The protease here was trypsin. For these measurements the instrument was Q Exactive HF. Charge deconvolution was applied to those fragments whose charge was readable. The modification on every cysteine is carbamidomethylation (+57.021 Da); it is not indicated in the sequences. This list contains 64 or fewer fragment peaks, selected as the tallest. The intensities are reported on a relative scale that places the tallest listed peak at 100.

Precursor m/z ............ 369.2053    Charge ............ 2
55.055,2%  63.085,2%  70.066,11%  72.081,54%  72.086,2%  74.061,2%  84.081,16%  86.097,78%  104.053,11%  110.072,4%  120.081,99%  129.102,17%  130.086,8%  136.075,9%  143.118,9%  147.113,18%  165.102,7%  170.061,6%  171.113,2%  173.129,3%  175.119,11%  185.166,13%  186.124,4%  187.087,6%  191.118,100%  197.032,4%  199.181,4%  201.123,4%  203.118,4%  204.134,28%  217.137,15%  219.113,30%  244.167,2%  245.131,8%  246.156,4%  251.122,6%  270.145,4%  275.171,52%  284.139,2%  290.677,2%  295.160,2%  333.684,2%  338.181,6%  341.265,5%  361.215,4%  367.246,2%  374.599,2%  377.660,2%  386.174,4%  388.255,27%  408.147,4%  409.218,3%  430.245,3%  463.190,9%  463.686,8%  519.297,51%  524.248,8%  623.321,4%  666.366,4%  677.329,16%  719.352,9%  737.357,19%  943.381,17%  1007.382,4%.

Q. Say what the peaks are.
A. y1 at 147.11 | y2 at 204.13 | y3 at 275.17 | y4 at 388.26 | y5 at 519.30 | y6 at 666.37 | y6++ at 333.68 | b2 at 219.11 | y1-H2O at 129.10 | y1-NH3 at 130.09 | y2-H2O at 186.12 | a2 at 191.12 | internal-MI-CO at 217.14 | internal-MI at 245.13 | immonium K-NH3 at 84.08 | immonium L/I at 86.10 | immonium M at 104.05 | immonium F at 120.08

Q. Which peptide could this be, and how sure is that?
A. AFMIAGK
Est. probability: 0.95

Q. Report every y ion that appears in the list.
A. y1, y2, y3, y4, y5 and y6.

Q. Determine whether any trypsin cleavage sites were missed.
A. Missed cleavages: none.